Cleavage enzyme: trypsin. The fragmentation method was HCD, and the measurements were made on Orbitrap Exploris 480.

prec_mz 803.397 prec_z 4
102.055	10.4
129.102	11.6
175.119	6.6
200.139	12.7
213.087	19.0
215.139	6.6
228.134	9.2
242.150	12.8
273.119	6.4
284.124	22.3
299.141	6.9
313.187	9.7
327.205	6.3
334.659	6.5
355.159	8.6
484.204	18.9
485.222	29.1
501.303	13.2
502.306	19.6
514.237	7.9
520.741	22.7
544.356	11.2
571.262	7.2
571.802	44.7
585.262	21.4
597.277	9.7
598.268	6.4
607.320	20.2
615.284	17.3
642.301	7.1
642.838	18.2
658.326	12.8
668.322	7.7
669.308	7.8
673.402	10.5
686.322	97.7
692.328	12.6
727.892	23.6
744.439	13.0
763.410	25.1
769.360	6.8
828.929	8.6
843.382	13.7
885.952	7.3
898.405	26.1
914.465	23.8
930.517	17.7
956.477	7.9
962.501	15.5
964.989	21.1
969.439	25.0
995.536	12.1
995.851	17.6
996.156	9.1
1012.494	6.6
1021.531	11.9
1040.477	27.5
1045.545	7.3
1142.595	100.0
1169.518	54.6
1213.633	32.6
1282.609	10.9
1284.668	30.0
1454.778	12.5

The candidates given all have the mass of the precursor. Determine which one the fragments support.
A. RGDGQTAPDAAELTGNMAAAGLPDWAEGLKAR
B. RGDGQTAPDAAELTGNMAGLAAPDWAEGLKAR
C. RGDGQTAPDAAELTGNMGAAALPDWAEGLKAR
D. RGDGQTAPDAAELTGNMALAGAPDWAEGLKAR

B, that is, RGDGQTAPDAAELTGNMAGLAAPDWAEGLKAR. b and y ions matched in the spectrum: 29 for A, 33 for B, 27 for C and 31 for D.

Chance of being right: 99%
Marked peaks: y(1) 175.119, y(5) 544.356, y(6) 673.402, y(7) 744.439, y(8) 930.517, y(9) 1045.545, y(10) 1142.595, y(10)^2+ 571.802, y(11) 1213.633, y(11)^2+ 607.320, y(12) 1284.668, y(12)^2+ 642.838, y(14) 1454.778, y(14)^2+ 727.892, y(15)^2+ 763.410, y(16)^2+ 828.929, y(17)^2+ 885.952, y(18)^2+ 914.465, y(19)^2+ 964.989, y(20)^2+ 1021.531, b(5) 514.237, b(6) 615.284, b(7) 686.322, b(9) 898.405, b(10) 969.439, b(10)^2+ 485.222, b(11) 1040.477, b(11)^2+ 520.741, b(12) 1169.518, b(12)^2+ 585.262, b(13) 1282.609, b(14)^2+ 692.328, b(17)^2+ 843.382, y(19)-NH3^2+ 956.477, b(6)-H2O 597.277, b(6)-H2O^2+ 299.141, b(7)-H2O^2+ 334.659, a(7) 658.326, int(KA) 200.139, int(PD) 213.087, int(LT) 215.139, int(AGL) 242.150, int(TGN) 273.119, int(APD) 284.124, int(AGLA) 313.187, int(APDA) 355.159, int(PDAAE) 484.204, imm E 102.055